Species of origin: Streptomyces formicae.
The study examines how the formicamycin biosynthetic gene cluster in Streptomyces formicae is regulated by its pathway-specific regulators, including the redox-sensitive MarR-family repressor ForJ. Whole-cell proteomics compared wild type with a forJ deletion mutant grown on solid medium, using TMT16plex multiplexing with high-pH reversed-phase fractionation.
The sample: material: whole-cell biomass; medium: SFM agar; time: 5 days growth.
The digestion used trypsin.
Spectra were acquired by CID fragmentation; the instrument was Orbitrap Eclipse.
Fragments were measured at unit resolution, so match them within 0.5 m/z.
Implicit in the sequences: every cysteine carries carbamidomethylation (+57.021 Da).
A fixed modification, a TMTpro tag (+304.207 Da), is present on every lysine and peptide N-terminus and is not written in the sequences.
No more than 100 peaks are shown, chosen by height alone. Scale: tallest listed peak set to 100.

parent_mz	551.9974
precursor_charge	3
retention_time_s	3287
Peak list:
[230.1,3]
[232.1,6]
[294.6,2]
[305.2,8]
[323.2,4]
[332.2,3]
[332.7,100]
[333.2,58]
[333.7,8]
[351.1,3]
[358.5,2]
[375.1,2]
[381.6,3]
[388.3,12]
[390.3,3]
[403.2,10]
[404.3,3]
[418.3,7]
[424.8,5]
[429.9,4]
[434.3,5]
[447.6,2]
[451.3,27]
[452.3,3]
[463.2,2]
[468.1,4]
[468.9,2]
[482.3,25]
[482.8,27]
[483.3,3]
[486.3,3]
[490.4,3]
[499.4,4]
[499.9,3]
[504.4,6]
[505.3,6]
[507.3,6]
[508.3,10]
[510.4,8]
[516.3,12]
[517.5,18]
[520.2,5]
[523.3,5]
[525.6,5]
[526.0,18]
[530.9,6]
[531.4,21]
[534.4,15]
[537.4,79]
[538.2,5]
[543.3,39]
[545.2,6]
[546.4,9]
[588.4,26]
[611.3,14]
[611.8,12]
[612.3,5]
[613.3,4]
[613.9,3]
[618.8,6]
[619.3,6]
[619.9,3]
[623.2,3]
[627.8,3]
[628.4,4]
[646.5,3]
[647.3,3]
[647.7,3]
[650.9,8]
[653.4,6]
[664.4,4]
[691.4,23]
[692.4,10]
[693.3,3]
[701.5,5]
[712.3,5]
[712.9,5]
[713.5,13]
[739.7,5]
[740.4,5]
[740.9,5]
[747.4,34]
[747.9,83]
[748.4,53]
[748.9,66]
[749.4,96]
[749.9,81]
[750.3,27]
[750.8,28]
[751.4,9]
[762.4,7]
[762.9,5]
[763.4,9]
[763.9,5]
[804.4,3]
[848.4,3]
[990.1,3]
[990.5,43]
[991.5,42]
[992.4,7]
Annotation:
451.3: y1
664.4: y3
332.7: y3²⁺
482.3: y6²⁺
418.3: b1
691.4: b4
804.4: b5
403.2: b5²⁺
990.5: b7
534.4: a3
452.3: y1 13C
692.4: b4 13C
First choice: LSGELADGRK
Confidence: 0.99
Precursor error: -0.2 ppm
Backbone bonds with an ion: 5 of 9
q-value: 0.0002